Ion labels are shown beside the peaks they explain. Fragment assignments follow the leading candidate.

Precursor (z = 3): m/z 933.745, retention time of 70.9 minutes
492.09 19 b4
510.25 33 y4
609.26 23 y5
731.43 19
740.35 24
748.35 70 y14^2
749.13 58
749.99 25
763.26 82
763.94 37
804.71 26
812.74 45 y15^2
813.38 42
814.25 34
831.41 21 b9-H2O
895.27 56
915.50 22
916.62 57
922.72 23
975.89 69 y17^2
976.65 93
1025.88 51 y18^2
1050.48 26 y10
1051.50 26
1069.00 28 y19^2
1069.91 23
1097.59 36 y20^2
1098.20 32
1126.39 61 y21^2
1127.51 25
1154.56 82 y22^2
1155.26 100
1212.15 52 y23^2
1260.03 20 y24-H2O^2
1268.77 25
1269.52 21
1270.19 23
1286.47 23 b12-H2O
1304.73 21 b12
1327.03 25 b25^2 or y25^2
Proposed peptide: FDNN[+0.9840]GGGSVYYEPNSFGGPTEVPEHK
Match confidence: high
Competing matches: FDN[+0.9840]NGGGSVYYEPNSFGGPTEVPEHK (very low)
The peaks do not settle the modification site.
Modified residues: deamidation on N4 | Monoisotopic mass: 2798.2096 Da | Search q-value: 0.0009 | Source protein: Catalase (HNR31_002477, A0A7V9Z7W0) | Neutral mass: 2798.213 Da | Order not fixed by the main ion series: F1-N3, P13-F16, G17-E21, P23-K26

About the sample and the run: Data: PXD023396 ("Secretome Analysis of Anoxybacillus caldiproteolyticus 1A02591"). Sample organism: Thermaerobacillus caldiproteolyticus. Conditions of this sample: strain: 1A02591; material: culture supernatant (secretome); medium: casein medium (0.3% casein, 0.2% yeast extract, artificial seawater, pH 7.5); time: 12 h growth at 55°C; extract: TCA/acetone precipitated proteins, trypsin digest; genome: JAEILW000000000. Proteins were cut into peptides with trypsin. The mass spectrometer used was LTQ Orbitrap Elite, with CID as the fragmentation method. Fragments were measured at unit resolution, so match them within 0.5 m/z.